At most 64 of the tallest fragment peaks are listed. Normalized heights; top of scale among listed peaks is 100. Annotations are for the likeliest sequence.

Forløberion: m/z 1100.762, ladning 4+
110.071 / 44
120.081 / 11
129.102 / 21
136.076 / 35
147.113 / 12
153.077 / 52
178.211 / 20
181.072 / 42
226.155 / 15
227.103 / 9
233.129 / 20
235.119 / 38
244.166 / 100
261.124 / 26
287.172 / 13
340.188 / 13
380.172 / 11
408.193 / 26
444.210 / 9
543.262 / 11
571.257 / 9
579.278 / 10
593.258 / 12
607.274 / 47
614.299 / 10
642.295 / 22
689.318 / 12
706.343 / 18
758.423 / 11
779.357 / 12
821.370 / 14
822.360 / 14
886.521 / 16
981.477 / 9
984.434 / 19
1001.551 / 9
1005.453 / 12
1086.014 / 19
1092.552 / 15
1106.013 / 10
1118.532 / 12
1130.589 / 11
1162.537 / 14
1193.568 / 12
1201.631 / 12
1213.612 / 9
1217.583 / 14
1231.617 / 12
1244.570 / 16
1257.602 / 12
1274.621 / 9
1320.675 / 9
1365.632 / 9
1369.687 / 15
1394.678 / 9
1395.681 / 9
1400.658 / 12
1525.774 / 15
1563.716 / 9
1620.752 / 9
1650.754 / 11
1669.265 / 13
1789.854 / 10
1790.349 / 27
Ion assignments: -
Peptide candidates: no peptide assigned

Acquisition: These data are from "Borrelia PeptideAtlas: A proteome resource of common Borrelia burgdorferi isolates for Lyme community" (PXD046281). Species: Borreliella burgdorferi. Sample conditions: run type: fraction series; strain: B31-5A4; extract: total proteome, high pH reversed-phase fractionation; fraction: fraction 10.